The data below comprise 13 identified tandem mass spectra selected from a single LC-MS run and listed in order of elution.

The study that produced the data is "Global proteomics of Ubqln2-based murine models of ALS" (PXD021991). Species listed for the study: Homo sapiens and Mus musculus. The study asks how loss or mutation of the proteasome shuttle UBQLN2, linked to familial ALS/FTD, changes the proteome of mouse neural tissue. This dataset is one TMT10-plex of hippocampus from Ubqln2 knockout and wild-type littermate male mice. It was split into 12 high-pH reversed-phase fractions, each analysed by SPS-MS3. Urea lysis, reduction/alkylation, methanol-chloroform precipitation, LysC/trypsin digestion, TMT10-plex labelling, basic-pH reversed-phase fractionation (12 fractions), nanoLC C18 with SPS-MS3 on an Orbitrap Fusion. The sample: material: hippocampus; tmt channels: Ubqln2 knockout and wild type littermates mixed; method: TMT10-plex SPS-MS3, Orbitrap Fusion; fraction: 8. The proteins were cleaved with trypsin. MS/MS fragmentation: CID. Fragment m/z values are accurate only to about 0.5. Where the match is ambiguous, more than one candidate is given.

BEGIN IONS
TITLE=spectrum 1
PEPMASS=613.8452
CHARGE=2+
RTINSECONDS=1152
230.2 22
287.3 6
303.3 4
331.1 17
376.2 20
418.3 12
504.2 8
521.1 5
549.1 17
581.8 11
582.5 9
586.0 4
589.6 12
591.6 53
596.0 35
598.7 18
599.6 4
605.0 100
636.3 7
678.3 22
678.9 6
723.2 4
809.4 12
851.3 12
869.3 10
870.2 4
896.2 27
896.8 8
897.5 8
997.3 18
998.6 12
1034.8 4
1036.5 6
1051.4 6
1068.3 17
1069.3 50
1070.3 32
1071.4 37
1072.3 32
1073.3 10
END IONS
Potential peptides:
#1 [TMT6plex]-TSMSSQK[TMT6plex] | firm, 99%
Explained intensity: 46%
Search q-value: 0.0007
Protein: Transforming acidic coiled-coil-containing protein 1 (Tacc1, Q6Y685)
Order not shown by the fragments: none
Identified fragments:
  303.3 a1
  331.1 b1
  376.2 y1
  418.3 b2
  504.2 y2
  521.1 a3
  549.1 b3
  591.6 y3
  605.0 prec-H2O++
  636.3 b4
  678.3 y4
  723.2 b5
  809.4 y5
  851.3 b6
  896.2 y6

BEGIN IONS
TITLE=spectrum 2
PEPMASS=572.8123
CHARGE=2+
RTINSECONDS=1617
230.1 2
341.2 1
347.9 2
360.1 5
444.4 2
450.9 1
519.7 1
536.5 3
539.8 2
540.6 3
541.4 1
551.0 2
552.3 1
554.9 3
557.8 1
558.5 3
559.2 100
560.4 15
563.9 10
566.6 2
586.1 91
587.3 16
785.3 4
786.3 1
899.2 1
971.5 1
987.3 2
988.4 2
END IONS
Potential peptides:
#1 [TMT6plex]-TLDPENAR | good, 95%
Explained intensity: 87%
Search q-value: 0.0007
Protein: Metabotropic glutamate receptor 8 (Grm8, P47743)
Order not shown by the fragments: T1-D3, P4-E5, N6-R8
Identified fragments:
  360.1 y3
  559.2 b3
  560.4 b3 isotope
  563.9 prec-H2O++
  586.1 y5
  587.3 y5 isotope
  785.3 b5
  786.3 b5 isotope

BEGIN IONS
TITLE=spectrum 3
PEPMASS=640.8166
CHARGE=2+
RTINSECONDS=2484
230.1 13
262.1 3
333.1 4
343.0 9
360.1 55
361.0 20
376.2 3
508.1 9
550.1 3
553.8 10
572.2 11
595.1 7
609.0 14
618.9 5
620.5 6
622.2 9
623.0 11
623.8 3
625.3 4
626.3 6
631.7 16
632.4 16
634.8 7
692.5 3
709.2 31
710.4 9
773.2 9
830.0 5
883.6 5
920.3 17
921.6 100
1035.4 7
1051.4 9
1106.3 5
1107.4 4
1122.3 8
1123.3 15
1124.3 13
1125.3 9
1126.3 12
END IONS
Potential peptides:
#1 [TMT6plex]-MFSNPDNAR | firm, 99%
Explained intensity: 38%
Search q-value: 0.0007
Protein: Anion exchange protein (Slc4a4, A0A668KM61)
Order not shown by the fragments: P5-D6
Identified fragments:
  333.1 a1
  343.0 y3-NH3
  360.1 y3
  508.1 b2
  572.2 y5
  595.1 b3
  631.7 prec-H2O++
  709.2 b4
  710.4 b4 isotope
  773.2 y7
  920.3 y8
  1035.4 b7
  1106.3 b8
  1107.4 b8 isotope

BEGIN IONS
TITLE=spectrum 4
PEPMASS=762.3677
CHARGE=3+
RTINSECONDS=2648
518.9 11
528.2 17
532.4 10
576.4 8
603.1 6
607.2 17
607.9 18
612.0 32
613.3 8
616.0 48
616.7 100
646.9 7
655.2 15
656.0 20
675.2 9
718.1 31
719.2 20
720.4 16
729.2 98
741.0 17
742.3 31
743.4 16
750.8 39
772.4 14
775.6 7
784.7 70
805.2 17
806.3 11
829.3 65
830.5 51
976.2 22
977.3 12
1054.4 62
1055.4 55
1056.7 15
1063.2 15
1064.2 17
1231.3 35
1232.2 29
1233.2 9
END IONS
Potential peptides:
#1 [TMT6plex]-LAAGAESPQPASGNSPSEDDR | good, 90%
Explained intensity: 67%
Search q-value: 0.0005
Protein: Protein kinase C epsilon type (Prkce, P16054)
Order not shown by the fragments: L1-A5, P8-Q9, G13-N14, P16-R21
Identified fragments:
  532.4 y10++
  576.4 b10++
  603.1 y5-H2O
  607.2 y12-H2O++
  612.0 b11++
  613.3 b5
  616.7 y12++
  655.2 b12++
  718.1 y6
  729.2 y14++
  741.0 b14++
  742.3 b6
  743.4 b6 isotope
  772.4 y15++
  784.7 b15++
  805.2 y7
  806.3 y7 isotope
  829.3 b7
  976.2 y9
  977.3 y9 isotope
  1054.4 b9
  1063.2 y10
  1231.3 y12
  1232.2 y12 isotope

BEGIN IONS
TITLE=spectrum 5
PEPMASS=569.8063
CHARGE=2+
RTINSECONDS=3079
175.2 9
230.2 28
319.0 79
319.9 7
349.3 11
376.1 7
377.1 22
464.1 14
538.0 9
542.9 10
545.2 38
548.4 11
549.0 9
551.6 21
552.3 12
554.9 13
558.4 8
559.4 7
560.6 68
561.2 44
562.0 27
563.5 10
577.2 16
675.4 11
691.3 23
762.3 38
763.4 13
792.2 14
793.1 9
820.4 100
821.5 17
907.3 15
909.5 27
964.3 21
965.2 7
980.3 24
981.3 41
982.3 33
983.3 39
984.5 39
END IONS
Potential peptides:
#1 [TMT6plex]-FSLNESGR | firm, 99%
Explained intensity: 45%
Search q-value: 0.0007
Protein: Sacsin (Sacs, Q9JLC8)
Order not shown by the fragments: none
Identified fragments:
  319.0 y3
  377.1 b1
  464.1 b2
  560.6 prec-H2O++
  577.2 b3
  691.3 b4
  762.3 y7
  763.4 y7 isotope
  820.4 b5
  821.5 b5 isotope
  907.3 b6
  964.3 b7
  965.2 b7 isotope

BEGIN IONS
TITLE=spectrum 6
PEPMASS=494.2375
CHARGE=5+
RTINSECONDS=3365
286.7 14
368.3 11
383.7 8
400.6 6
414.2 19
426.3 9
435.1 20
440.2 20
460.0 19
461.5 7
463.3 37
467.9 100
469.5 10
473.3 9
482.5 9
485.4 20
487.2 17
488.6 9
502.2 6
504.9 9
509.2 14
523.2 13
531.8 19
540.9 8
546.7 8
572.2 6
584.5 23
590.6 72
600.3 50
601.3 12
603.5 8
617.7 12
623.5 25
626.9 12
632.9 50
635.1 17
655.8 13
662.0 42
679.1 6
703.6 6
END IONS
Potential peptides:
#1 [TMT6plex]-ALADVMRPQGHC[Carbamidomethyl]NTDHMER | firm, 98%
Explained intensity: 41%
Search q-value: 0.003
Order not shown by the fragments: A1-L2, D4-V5, M6-G10, C12-D15, M17-R19
Identified fragments:
  286.7 y4++
  400.6 y9+++
  414.2 b2
  435.1 y3
  531.8 y8++
  572.2 y4
  590.6 y14+++
  600.3 b4 or y9++
  632.9 b15+++
  635.1 b10++
  662.0 y16+++
  703.6 b11++

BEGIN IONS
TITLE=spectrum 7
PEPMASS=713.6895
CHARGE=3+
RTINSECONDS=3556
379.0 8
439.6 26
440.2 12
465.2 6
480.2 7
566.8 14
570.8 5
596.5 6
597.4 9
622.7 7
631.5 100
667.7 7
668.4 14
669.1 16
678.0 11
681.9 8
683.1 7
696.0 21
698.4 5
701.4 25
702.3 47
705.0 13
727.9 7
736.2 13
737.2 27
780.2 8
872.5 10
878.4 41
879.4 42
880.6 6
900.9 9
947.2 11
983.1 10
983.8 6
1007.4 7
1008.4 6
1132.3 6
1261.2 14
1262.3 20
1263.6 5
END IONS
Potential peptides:
#1 [TMT6plex]-TAQNSSEGQEPISTTGFR | good, 90%
Explained intensity: 47%
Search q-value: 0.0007
Protein: T-cell activation inhibitor, mitochondrial (TCAIM, Q66JZ4)
Order not shown by the fragments: T1-S5, S6-E7, G8-Q9, P11-I12, S13-T14, G16-F17
Identified fragments:
  379.0 y3
  439.6 y8++
  480.2 y4
  566.8 b9++
  596.5 y11++
  631.5 b10++
  668.4 y6
  705.0 y13++
  736.2 b12++
  878.4 y8
  947.2 b7
  983.1 b17++
  1007.4 y9
  1132.3 b9
  1261.2 b10

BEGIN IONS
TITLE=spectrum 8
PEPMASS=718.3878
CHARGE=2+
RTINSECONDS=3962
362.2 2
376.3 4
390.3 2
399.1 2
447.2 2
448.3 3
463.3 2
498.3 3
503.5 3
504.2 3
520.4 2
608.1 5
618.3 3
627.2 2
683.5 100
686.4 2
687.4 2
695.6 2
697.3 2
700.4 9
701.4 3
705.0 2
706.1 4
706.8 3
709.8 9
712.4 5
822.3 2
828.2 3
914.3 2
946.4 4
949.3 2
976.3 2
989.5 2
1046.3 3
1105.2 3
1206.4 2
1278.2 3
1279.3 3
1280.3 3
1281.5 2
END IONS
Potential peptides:
#1 [TMT6plex]-C[Carbamidomethyl]AFQGNVVVGR | good, 90%
Explained intensity: 12%
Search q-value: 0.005
Protein: NADPH:adrenodoxin oxidoreductase, mitochondrial (Fdxr, Q61578)
Order not shown by the fragments: A2-F3, G5-V8, V9-R11
Identified fragments:
  608.1 b3
  700.4 y7
  701.4 y7 isotope
  828.2 y8
  1046.3 y10
  1105.2 b8

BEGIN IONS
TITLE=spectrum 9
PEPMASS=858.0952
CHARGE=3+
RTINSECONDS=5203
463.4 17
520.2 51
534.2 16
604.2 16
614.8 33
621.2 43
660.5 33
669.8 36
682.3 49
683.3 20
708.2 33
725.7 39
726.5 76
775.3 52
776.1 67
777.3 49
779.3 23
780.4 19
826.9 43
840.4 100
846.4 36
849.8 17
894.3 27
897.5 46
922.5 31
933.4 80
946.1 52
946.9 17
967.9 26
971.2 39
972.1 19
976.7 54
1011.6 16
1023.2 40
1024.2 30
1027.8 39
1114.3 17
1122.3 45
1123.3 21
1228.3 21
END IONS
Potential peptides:
#1 [TMT6plex]-DSHLPPSSSSLLVEDASSSTGNR | firm, 99%
Explained intensity: 51%
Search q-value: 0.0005
Protein: Regulator of G-protein signaling 14 (Rgs14, P97492)
Order not shown by the fragments: D1-L4, P5-L11, D15-A16, S19-R23
Identified fragments:
  534.2 y5
  604.2 y6-NH3 or b10-H2O++
  621.2 y6
  669.8 b11++
  682.3 b4
  683.3 b4 isotope
  708.2 y7
  725.7 b12++
  775.3 b13++
  779.3 b5 or y8
  894.3 y9
  897.5 y18++ or b15++
  933.4 b16++
  946.1 y19++
  967.9 b17-H2O++ or b17-NH3++
  976.7 b17++
  1023.2 y10
  1024.2 y10 isotope
  1114.3 y22++ or b20++
  1122.3 y11
  1123.3 y11 isotope

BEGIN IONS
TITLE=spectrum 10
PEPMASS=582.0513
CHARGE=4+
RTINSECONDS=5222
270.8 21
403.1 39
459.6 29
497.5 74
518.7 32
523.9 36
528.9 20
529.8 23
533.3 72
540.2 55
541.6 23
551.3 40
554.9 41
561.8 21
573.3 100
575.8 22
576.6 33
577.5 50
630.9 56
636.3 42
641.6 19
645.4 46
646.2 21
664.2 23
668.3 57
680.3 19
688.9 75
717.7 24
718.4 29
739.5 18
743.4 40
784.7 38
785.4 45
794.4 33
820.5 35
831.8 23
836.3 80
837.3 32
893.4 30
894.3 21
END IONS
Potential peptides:
#1 [TMT6plex]-SFSLGDLSHSPQTAQHVER | firm, 99%
Explained intensity: 56%
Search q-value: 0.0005
Order not shown by the fragments: S1-S3, G5-D6, P11-Q12, V17-E18
Identified fragments:
  270.8 y4++
  403.1 y3
  459.6 y12+++
  533.3 y9++
  540.2 y4
  551.3 b3
  576.6 y10++
  577.5 prec-H2O++++
  630.9 b10++
  641.6 b16+++
  645.4 y11++
  664.2 b4
  668.3 y5
  688.9 y12++
  717.7 b18+++
  739.5 y6
  743.4 b12++
  831.8 y15++
  836.3 b6
  837.3 b6 isotope
  893.4 b15++

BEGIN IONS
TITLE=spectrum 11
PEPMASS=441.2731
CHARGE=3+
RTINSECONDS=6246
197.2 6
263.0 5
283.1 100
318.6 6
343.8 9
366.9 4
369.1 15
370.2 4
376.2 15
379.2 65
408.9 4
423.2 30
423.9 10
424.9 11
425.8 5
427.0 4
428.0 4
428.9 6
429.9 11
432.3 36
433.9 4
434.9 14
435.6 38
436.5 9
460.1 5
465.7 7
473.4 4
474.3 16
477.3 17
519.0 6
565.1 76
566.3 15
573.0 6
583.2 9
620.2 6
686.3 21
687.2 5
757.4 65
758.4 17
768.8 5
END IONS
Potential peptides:
#1 [TMT6plex]-TLELAPVPPR | good, 90%
Explained intensity: 59%
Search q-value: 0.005
Order not shown by the fragments: T1-L4, P6-V7, P8-R10
Identified fragments:
  283.1 y5++
  318.6 y6++
  343.8 b4++
  369.1 y3
  379.2 b5++
  477.3 b7++
  565.1 y5
  566.3 y5 isotope
  686.3 b4
  687.2 b4 isotope
  757.4 b5
  758.4 b5 isotope

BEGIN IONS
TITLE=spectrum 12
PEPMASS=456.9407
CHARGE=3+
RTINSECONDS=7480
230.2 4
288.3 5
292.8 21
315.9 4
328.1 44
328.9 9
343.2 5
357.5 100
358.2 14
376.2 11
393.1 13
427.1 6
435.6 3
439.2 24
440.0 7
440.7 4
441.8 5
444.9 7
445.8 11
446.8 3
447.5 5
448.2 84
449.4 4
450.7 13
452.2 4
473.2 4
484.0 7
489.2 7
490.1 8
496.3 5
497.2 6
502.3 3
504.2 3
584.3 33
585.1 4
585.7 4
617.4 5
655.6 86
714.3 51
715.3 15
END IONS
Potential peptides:
#1 [TMT6plex]-LLQAPDVDLR | firm, 98%
Explained intensity: 52%
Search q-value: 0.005
Order not shown by the fragments: L2-Q3, V7-D8, L9-R10
Identified fragments:
  288.3 y2
  292.8 b3++
  343.2 b1
  357.5 y6++
  393.1 y7++
  502.3 y4
  584.3 b3
  617.4 y5
  655.6 b4
  714.3 y6
  715.3 y6 isotope

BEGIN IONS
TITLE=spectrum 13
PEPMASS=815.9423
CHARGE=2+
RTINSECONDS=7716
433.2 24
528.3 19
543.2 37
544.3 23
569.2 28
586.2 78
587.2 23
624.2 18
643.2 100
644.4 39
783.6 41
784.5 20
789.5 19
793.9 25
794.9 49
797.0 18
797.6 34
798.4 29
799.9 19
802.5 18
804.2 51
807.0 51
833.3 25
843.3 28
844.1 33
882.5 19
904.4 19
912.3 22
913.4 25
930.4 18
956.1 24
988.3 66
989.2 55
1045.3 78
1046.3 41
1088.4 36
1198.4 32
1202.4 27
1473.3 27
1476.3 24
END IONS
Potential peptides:
#1 [TMT6plex]-AGAVDWTDQLGLR | firm, 99%
Explained intensity: 43%
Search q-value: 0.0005
Protein: 182 kDa tankyrase-1-binding protein (Tnks1bp1, P58871)
Order not shown by the fragments: A1-A3, W6-T7, Q9-R13
Identified fragments:
  528.3 b4
  569.2 y5-NH3
  586.2 y5
  587.2 y5 isotope
  643.2 b5
  644.4 b5 isotope
  807.0 prec-H2O++
  912.3 b7-H2O
  930.4 b7
  988.3 y8
  1045.3 b8
  1046.3 b8 isotope
  1202.4 y10